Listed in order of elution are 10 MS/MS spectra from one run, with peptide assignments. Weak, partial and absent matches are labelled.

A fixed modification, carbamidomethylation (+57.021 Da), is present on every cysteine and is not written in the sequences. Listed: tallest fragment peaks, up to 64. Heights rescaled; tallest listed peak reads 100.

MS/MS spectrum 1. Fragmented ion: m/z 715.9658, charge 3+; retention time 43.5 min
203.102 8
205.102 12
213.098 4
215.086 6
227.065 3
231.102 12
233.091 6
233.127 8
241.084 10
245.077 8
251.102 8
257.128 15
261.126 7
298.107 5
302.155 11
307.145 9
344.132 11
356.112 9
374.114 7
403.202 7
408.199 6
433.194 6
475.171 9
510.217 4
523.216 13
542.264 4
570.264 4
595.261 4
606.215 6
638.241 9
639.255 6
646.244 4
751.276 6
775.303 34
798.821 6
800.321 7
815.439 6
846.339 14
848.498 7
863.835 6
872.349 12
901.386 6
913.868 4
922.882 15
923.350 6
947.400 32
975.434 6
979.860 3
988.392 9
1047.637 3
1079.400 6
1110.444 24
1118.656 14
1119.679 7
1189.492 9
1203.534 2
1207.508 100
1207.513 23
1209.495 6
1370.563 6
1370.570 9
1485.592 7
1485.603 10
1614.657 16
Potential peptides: {"GIMTEEDYPYTAHDDTCK": "very strong, 99%"}
Explained intensity: 60% | Precursor neutral mass: 2144.876 Da | Stretches of unproven order: G1-I2, C17-K18
Fragment ions:
1207.51  y10
775.30  y6
947.40  y8
1110.44  y9
1614.66  y13
922.88  y15(2+)
846.34  y7
523.22  y4
872.35  y14(2+)
302.16  b3
307.15  y2
638.24  y5
988.39  y16(2+)
1189.49  y10-18
475.17  int. TEED
1370.57  y11
233.13  int. YP-28
245.08  int. ED
403.20  b4
1485.59  y12
261.13  int. YP
408.20  y3
798.82  y13-18(2+)
863.84  y14-17(2+)
595.26  y10-18(2+)
913.87  y15-18(2+)
227.07  int. ED-18
979.86  y16-17(2+)

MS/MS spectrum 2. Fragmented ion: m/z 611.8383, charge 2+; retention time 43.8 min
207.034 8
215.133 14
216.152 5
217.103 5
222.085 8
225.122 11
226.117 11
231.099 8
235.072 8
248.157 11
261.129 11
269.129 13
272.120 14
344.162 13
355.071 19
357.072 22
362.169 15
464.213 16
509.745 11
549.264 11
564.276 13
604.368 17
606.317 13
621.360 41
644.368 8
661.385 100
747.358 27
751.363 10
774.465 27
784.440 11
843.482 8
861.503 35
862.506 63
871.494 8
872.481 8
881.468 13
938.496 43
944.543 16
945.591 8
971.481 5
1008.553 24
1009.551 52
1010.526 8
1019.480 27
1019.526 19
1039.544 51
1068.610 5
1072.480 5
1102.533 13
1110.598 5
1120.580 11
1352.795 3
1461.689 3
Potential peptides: {"TLM(+15.99)SLGSVAVTK": "very strong, 99%"}
Explained intensity: 29% | Precursor neutral mass: 1221.662 Da | Stretches of unproven order: T1-L2, S7-V10, T11-K12
Fragment ions:
661.39  y7
861.50  y9
774.47  y8
1008.55  y10
604.37  y6
944.54  y10-64
362.17  b3
344.16  b3-18
248.16  y2
644.37  y7-17
843.48  y9-18
Probable co-eluting peptide: NATGPYPYTLK, 2+, precursor 612.82. Ions: y5 621.36, y7 881.47, y8 938.50, y9 1039.54

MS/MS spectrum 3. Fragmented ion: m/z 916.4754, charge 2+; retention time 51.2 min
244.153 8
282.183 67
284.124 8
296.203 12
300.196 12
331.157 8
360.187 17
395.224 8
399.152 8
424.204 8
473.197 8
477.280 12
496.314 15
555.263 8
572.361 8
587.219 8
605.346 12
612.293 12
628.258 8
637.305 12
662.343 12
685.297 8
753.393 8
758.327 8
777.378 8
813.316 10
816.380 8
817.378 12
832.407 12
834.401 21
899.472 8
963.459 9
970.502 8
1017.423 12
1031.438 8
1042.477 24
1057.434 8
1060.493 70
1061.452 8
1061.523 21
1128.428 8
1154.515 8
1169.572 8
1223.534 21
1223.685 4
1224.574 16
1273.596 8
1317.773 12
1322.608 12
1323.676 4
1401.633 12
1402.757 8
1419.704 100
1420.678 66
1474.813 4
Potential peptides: {"VTVLPVYPEGDGQTQTK": "strong, 90%"}
Explained intensity: 34% | Precursor neutral mass: 1830.936 Da | Stretches of unproven order: V1-V3, L4-P5, P8-E9, G12-K17
Fragment ions:
1060.49  y10
282.18  b3-18
1042.48  y10-18
1223.53  y11
834.40  y8
662.34  y6
300.20  b3
817.38  y8-17
1322.61  y12
284.12  int. PEG
399.15  int. PEGD
777.38  y7
816.38  y8-18

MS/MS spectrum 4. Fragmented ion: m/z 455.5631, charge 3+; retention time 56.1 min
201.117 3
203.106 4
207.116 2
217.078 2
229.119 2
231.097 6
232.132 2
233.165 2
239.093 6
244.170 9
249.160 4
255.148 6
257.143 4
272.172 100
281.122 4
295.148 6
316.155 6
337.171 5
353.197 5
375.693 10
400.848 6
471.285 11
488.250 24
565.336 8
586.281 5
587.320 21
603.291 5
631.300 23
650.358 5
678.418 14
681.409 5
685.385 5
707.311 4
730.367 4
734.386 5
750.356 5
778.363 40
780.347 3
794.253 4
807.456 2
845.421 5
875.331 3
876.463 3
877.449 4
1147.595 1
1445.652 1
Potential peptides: {"AQHFFFVTDPR": "strong, 90%"}
Explained intensity: 58% | Precursor neutral mass: 1363.667 Da | Stretches of unproven order: A1-F5, T8-D9, P10-R11
Fragment ions:
272.17  y2
778.36  b6
488.25  y4
631.30  b5
587.32  y5
255.15  y2-17
316.16  b5(2+)
295.15  int. FF
734.39  y6
877.45  b7

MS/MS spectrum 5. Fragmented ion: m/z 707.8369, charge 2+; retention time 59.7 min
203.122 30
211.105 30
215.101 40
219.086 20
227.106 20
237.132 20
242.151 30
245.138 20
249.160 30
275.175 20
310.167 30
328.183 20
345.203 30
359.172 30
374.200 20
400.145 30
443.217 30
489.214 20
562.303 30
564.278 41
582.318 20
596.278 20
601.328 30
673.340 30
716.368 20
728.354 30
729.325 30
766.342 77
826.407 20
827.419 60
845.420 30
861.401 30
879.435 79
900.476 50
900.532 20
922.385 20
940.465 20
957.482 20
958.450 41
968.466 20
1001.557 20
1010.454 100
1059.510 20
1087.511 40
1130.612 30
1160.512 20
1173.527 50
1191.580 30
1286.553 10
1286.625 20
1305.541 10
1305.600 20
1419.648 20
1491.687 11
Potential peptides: {"GALYMISDAAGSMK": "strong, 90%"}
Explained intensity: 27% | Precursor neutral mass: 1413.659 Da | Stretches of unproven order: G1-A2, S7-D8, A9-K14
Fragment ions:
1010.45  y10
879.44  y9
766.34  y8
1173.53  y11
564.28  y6
242.15  b3
861.40  y9-18
1286.63  y12

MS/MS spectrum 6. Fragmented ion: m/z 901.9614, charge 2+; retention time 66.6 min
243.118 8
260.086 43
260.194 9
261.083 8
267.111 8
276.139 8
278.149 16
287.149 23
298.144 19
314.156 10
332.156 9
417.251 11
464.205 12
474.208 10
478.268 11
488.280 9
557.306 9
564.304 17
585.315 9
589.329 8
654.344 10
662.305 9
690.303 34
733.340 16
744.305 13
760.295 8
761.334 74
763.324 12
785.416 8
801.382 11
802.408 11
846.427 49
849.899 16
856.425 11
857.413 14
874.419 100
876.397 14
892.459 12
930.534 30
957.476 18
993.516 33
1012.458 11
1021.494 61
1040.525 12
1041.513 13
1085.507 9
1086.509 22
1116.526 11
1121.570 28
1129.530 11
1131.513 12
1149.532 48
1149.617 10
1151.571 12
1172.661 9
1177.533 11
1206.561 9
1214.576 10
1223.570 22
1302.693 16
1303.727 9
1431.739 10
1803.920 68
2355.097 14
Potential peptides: {"SGDLEEELKNVTNNLK": "strong, 90%"}
Explained intensity: 11% | Precursor neutral mass: 1801.908 Da | Stretches of unproven order: S1-D3, L4-E6, K9-V11, L15-K16
Fragment ions:
260.09  b3
930.53  y8
1214.58  b11
260.19  y2
488.28  y4
1172.66  y10
760.30  b7
785.42  y7-17
589.33  y5

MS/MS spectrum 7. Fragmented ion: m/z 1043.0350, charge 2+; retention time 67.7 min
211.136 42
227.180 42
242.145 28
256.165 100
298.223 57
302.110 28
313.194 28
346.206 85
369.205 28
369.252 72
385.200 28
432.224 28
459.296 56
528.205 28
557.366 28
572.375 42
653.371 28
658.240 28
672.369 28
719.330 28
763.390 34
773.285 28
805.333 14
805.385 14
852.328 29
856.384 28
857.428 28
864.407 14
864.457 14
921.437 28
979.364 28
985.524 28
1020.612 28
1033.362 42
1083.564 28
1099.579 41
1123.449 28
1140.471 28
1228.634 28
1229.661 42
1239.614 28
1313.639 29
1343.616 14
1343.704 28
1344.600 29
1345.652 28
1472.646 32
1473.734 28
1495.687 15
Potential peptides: {"LLAALMEDEGGNGNQLLGAAK": "strong, 90%"}
Explained intensity: 32% | Precursor neutral mass: 2084.055 Da | Stretches of unproven order: L1-A4, L5-D8, N12-Q15, G18-K21
Fragment ions:
256.17  int. LAA
346.21  y4
369.25  b4
459.30  y5
572.38  y6
1099.58  y12
857.43  b8
921.44  y19-17(2+)
985.52  y10
1228.63  y13
1495.69  b15-18

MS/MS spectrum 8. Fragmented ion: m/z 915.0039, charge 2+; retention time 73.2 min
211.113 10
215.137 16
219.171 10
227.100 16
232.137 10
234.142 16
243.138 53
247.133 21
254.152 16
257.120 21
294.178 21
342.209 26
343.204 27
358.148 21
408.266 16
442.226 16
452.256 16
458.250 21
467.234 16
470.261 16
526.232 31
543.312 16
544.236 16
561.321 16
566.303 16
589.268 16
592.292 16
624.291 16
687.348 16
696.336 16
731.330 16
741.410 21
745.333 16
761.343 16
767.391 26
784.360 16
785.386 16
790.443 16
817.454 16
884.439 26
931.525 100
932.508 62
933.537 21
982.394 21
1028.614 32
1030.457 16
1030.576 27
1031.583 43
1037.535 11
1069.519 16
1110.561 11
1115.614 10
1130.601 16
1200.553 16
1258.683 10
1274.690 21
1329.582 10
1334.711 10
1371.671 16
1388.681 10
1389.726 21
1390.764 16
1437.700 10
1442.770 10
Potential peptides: {"IEVVNMLVPSSVVDTVK": "strong, 90%"}
Explained intensity: 24% | Precursor neutral mass: 1827.993 Da | Stretches of unproven order: I1-E2, V4-N5, M6-L7, P9-V12, V13-K17
Fragment ions:
931.53  y9
243.14  b2
1030.58  y10
342.21  b3
1274.69  y12
458.25  int. VNML
561.32  y5
215.14  a2
470.26  int. PSSVV
543.31  y5-18

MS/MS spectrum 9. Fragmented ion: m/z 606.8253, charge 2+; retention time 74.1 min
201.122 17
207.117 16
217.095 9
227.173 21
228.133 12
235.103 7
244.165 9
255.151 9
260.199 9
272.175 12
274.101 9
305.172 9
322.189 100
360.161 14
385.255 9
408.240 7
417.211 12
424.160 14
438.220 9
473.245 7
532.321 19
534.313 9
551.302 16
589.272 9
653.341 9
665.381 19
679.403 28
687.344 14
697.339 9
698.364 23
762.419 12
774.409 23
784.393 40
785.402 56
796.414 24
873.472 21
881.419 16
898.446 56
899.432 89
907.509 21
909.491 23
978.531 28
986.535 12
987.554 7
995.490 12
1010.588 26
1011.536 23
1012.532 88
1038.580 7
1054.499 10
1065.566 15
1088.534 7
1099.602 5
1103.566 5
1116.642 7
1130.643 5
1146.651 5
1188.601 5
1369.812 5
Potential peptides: {"FSADLFFIPR": "weak, 45%", "FSADIFFIPR": "weak, 45%"}
Mass alone cannot separate the I and L versions.
Precursor neutral mass: 1211.636 Da
Fragment ions, taking the likeliest candidate:
679.40  y5
978.53  y8
907.51  y7
532.32  y4
1065.57  y9
272.18  y2
217.10  b2-18
385.26  y3
235.10  b2

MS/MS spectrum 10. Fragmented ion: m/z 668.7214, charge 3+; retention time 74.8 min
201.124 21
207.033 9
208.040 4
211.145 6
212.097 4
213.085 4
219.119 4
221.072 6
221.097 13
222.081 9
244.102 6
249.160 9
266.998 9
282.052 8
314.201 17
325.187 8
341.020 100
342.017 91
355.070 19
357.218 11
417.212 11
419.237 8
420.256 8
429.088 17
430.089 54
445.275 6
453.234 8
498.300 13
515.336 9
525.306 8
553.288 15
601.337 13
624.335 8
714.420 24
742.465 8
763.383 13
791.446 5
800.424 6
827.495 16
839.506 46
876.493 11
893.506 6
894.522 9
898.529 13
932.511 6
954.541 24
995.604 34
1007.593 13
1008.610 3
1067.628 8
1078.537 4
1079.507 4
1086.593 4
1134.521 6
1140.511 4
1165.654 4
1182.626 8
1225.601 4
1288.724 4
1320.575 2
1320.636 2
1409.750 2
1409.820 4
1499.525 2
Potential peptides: {"SLLAPLNLDIDPNIQIVR": "strong, 90%"}
Explained intensity: 20% | Precursor neutral mass: 2003.142 Da | Stretches of unproven order: S1-L2, L3-L6, N7-L8, N13-I14, Q15-R18
Fragment ions:
839.51  y7
954.54  y8
201.12  b2
498.30  y4-17
515.34  y4
742.47  y6
420.26  y7(2+)
1067.63  y9
1182.63  y10
525.31  y9-18(2+)
893.51  y16-18(2+)
1165.65  b11
1409.75  y12

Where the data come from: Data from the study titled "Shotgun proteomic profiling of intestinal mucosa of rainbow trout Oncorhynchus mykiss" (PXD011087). The material is from Oncorhynchus mykiss. The peptides result from digestion with trypsin. Note that the instrument was TripleTOF 5600.